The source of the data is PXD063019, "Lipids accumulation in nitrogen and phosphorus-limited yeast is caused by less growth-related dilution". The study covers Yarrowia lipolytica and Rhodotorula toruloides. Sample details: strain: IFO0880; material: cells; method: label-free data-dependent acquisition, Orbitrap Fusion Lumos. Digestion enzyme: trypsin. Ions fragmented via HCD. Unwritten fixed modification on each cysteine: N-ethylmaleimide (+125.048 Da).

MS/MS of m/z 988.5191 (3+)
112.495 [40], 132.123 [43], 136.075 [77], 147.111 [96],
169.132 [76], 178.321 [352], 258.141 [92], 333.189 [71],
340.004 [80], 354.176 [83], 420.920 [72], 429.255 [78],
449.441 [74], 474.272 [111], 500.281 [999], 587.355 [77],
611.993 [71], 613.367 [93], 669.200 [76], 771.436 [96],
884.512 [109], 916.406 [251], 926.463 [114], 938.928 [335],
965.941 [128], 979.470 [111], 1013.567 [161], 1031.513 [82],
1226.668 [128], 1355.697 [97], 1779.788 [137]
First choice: GFGVLIPTHGSQLETAEGGVELSAIPQQK
Confidence: probable
Alternative assignments: -
Mods: none | Formula: C131H211N35O43 | Calculated monoisotopic mass: 2962.5400 Da | Matched intensity: 53% | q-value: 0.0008 | Order taken from the database: G1-L5, P7-A16, S23-A24, P26-Q28
Fragment matches: 147.111: y1, 258.141: y2-NH3, 354.176: PQQ internal, 474.272: b5, 500.281: y4, 587.355: b6, 613.367: y5, 771.436: y7, 884.512: y8, 926.463: b19²⁺, 1013.567: y9, 1031.513: b21-H2O²⁺, 1226.668: y12, 1355.697: y13